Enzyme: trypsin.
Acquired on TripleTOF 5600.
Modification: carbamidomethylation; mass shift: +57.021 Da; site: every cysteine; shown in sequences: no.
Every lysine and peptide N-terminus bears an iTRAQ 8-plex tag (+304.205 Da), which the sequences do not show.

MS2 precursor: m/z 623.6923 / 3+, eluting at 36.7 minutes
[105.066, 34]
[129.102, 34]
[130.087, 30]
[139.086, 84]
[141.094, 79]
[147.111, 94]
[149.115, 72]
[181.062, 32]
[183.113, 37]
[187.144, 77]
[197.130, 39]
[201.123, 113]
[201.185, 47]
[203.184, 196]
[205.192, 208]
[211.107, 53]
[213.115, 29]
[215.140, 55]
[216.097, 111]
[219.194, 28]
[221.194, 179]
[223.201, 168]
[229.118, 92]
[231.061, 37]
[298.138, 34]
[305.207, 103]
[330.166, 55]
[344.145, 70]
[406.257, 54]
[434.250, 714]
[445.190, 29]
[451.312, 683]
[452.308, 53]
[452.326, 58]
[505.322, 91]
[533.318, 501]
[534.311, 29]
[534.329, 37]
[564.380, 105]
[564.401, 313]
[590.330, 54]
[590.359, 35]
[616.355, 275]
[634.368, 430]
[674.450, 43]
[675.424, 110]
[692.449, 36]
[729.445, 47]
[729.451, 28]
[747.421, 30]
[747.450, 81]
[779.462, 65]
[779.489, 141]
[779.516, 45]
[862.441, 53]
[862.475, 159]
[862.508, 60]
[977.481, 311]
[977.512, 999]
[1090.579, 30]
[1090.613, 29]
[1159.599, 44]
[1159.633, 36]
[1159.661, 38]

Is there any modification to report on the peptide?
No, none to report.

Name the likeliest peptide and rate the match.
EVTLDDISQIK
ID confidence: 99%
Competing matches: nothing close

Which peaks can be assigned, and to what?
451.312 -> y1, 564.401 -> y2, 692.449 -> y3, 779.489 -> y4, 434.250 -> b1, 533.318 -> b2, 634.368 -> b3, 747.450 -> b4, 862.475 -> b5, 977.512 -> b6, 1090.579 -> b7, 675.424 -> y3-NH3, 616.355 -> b3-H2O, 729.445 -> b4-H2O, 1159.599 -> b8-H2O, 406.257 -> a1, 505.322 -> a2, 183.113 -> VT-H2O internal, 201.123 -> VT internal, 216.097 -> SQ internal, 229.118 -> LD internal, 231.061 -> DD internal, 445.190 -> TLDD internal

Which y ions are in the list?
y1, y2, y3 and y4.